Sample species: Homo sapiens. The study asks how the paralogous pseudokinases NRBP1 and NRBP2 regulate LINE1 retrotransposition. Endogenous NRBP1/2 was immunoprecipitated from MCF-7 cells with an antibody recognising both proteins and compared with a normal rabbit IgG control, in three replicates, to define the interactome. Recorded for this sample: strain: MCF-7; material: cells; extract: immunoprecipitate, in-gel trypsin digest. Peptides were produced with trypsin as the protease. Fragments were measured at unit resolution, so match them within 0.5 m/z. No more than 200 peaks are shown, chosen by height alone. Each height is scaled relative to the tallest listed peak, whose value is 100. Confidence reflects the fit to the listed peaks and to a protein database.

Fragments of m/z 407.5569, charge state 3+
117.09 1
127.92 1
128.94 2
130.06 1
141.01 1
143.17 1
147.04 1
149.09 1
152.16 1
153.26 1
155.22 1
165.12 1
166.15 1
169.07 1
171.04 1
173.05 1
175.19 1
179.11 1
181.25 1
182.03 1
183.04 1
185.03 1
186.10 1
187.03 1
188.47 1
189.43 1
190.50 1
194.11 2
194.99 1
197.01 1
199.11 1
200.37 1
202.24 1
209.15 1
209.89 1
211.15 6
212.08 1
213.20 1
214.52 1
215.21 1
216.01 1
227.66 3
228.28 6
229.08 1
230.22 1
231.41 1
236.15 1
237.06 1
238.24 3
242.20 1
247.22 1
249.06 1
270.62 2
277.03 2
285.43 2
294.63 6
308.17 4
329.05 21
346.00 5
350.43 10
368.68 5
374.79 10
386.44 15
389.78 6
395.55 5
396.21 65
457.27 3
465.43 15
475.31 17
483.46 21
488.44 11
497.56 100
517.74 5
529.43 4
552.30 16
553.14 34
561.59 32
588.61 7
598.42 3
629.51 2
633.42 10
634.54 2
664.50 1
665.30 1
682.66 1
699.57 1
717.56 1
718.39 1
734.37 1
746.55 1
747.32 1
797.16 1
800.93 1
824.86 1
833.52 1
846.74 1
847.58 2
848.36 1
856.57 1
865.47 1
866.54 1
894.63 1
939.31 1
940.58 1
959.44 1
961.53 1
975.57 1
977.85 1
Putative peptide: VQM(+15.99)EELSKLK (very high)
Error: +0.5 ppm
Explained intensity: 48%
Backbone bonds with an ion: 4 of 9
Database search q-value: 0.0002
Measured neutral mass: 1219.649 Da
Interpreted peaks: [(475.31, "y4"), (238.24, "y4++"), (588.61, "y5"), (497.56, "y8++"), (561.59, "y9++"), (374.79, "y9+++"), (228.28, "b2"), (633.42, "b5"), (350.43, "y6-H2O++"), (488.44, "y8-H2O++"), (552.30, "y9-H2O++"), (211.15, "b2-NH3"), (308.17, "b5-H2O++"), (634.54, "b5 isotope")]